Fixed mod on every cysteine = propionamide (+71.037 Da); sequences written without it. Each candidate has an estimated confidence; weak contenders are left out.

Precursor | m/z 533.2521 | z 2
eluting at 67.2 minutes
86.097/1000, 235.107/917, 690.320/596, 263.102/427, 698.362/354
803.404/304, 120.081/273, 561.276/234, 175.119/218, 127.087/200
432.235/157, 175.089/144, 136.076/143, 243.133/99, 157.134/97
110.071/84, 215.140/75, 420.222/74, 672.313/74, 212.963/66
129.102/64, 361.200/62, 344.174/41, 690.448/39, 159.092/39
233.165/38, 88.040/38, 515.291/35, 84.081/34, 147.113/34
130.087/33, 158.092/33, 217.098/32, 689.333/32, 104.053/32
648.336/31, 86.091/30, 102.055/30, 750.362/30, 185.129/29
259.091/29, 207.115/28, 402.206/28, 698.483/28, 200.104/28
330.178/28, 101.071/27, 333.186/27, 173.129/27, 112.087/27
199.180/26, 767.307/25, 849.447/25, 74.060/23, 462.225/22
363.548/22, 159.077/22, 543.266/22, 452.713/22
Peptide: DFIEEAWR
Certainty: 0.99
Mods: none
Elemental formula: C49H68N12O15
Calculated monoisotopic mass: 1064.4927 Da
Precursor mass error: -2.9 ppm
Bond coverage: 6 of 7
Protein match: Threonine aldolase 1 (THA1, F1MVX8)
Taxon: Bos taurus
Marked peaks: [(86.097, "imm L/I"), (88.040, "a(1)"), (102.055, "imm E"), (112.087, "imm R-17"), (120.081, "imm F"), (158.092, "y(1)-17"), (159.092, "imm W"), (175.119, "y(1)"), (215.140, "int. IE-28"), (235.107, "a(2)"), (243.133, "int. IE"), (259.091, "int. EE"), (263.102, "b(2)"), (344.174, "y(2)-17"), (361.200, "y(2)"), (402.206, "y(6)^2+"), (432.235, "y(3)"), (543.266, "y(4)-18"), (561.276, "y(4)"), (672.313, "y(5)-18"), (690.320, "y(5)"), (803.404, "y(6)")]

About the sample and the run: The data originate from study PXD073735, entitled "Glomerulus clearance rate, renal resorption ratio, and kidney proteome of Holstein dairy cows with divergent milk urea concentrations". Sample from Bos taurus. Recorded for this sample: strain: German Holstein; material: kidney cortex and medulla; medium: total mixed ration, 15% crude protein. Peptides were produced with trypsin as the protease. Note that the instrument was Q Exactive HF.